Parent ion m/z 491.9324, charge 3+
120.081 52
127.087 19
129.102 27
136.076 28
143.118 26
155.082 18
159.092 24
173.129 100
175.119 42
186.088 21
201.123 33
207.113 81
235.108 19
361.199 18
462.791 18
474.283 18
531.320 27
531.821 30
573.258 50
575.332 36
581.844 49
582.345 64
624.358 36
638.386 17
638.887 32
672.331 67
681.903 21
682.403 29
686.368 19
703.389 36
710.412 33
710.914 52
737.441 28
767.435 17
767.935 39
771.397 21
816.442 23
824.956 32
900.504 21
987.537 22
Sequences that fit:
- ADRTEVVQTLWR: confident
Modified residues: none
Molecular formula: C64H104N20O20
Theoretical neutral mass: 1472.7736 Da
Precursor error: +1.2 ppm
Share of listed intensity explained: 25%
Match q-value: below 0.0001
Source protein: Ribosome assembly protein METTL17, mitochondrial (METTL17, Q9H7H0)
Protein's organism: Homo sapiens
Identified fragments:
mz,ion
672.331,b6
573.258,b5
175.119,y1
575.332,y4
703.389,y5
159.092,imm(W)
771.397,b7
686.368,y5-NH3
361.199,y2
474.283,y3

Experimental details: The sample was prepared from Homo sapiens. Pull-down of endogenously NeonGreen-tagged DNA polymerase theta (Polθ) from nuclear extracts of HEK-293T knock-in cells to identify its binding partners, compared with the same beads incubated in extracts of untagged parental HEK cells. The study addresses how Polθ repairs DNA double-strand breaks in mitosis and interacts with homologous recombination proteins; three independent experiments were analysed. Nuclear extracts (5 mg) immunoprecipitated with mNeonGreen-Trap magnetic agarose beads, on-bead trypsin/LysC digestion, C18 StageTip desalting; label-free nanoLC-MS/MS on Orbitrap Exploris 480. Sample conditions: strain: HEK-293T; material: nuclear extract; extract: mNeonGreen-Trap immunoprecipitation. Protein digestion was performed with trypsin. Measured on Orbitrap Exploris 480 (HCD).